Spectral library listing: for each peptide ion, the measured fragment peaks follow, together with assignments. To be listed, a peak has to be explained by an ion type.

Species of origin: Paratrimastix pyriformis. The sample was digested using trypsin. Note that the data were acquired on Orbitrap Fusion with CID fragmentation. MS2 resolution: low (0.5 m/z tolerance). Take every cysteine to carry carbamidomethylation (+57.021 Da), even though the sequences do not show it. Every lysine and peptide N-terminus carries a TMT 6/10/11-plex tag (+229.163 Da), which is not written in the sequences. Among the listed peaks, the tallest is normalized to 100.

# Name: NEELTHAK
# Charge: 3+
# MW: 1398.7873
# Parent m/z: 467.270
      Mass  INTENSITY        Ion
--------------------------------
    292.76         62     y3(2+)
    343.28         17     y4(2+)
    376.31         47         y1
    377.18          7       y1+i
    399.91         16 y5(2+) or b5-H2O(2+)
    408.86          9     b5(2+)
    447.28        100         y2
    448.31         16       y2+i
    461.40         47 precursor-H2O(3+)
    473.20          5         b2
    477.43         23     b6(2+)
    512.73         13     b7(2+)
    584.39         24         y3
    602.21         27         b3
    603.24          6       b3+i
    685.42          5         y4
    715.33         22         b4
    716.25          5       b4+i
    798.41         18         y5
    799.54          4       y5+i
    816.34         40         b5
    817.43          9       b5+i
END
Confidence in the match: secure, 99%

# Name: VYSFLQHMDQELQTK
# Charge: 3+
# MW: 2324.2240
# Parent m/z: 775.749
      Mass  INTENSITY        Ion
--------------------------------
    376.25         19         y1
    477.24         45         y2
    478.29         11       y2+i
    552.96         43     b7(2+)
    579.23          5         b3
    588.32         11     y3-NH3
    589.41          4   y3-NH3+i
    605.22         56         y3
    606.31         10       y3+i
    618.48         38     b8(2+)
    676.01         76     b9(2+)
    680.05         36     y9(2+)
    718.56         50         y4
    726.32         41         b4
    740.15         36    b10(2+)
    804.74        100    b11(2+)
    839.55         22         b5
    840.74          5       b5+i
    847.43         24         y5
    848.49         10       y5+i
    852.22          8 b12-H2O(2+)
    861.28         70    b12(2+)
    925.24         50    b13(2+)
    967.55         51         b6
    968.67         33       b6+i
    975.67         30 y6 or b14(2+)
   1090.62         30         y7
   1091.58         16       y7+i
   1104.50          4         b7
   1221.72         11         y8
   1222.64          9       y8+i
END
Confidence in the match: secure, 99%

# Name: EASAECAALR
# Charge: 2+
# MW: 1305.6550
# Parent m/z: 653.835
      Mass  INTENSITY        Ion
--------------------------------
    331.24         13         a1
    342.22         11     y3-NH3
    359.18         32   b1 or y3
    402.31          9         a2
    517.27          8         b3
    588.26         19         b4
    590.28         67         y5
    644.85        100 precursor-H2O(2+)
    717.36         62         b5
    719.40         16         y6
    877.40         56   y8 or b6
    948.39         97   y9 or b7
   1019.47         53         b8
   1132.56         25         b9
END
Confidence in the match: secure, 99%

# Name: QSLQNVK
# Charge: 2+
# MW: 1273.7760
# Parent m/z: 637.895
      Mass  INTENSITY        Ion
--------------------------------
    330.19         13         a1
    358.27         33         b1
    376.27         41         y1
    377.14          3       y1+i
    417.17          3         a2
    427.19          2     b2-H2O
    445.20         20         b2
    475.23         15         y2
    476.32          1       y2+i
    530.26          5         a3
    540.24          6     b3-H2O
    558.30         26         b3
    559.23          5       b3+i
    572.29          2     y3-NH3
    589.23         27         y3
    590.21          3       y3+i
    629.13        100 precursor-H2O(2+)
    686.23         22         b4
    700.30          8     y4-NH3
    717.29         26         y4
    718.28          1       y4+i
    800.51         28         b5
    830.36         17         y5
    831.51          3       y5+i
    899.56         39         b6
    917.61         68         y6
END
Confidence in the match: secure, 99%

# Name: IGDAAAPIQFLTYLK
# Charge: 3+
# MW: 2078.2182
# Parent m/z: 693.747
      Mass  INTENSITY        Ion
--------------------------------
    376.29         33         y1
    377.42          2       y1+i
    489.31         42         y2
    490.23          6       y2+i
    533.81          3     b9(2+)
    607.33         27    b10(2+)
    652.35         15         y3
    653.45          2       y3+i
    663.86         19    b11(2+)
    667.43          3 y9-H2O(2+)
    676.24          2     y9(2+)
    705.37         18 b12-H2O(2+)
    714.43         20    b12(2+)
    728.43         14         b6
    753.56         14         y4
    787.04        100 b13-H2O(2+)
    795.98         10    b13(2+)
    852.49         39    b14(2+)
    938.58          3         b8
   1066.56          4         b9
END
Confidence in the match: secure, 99%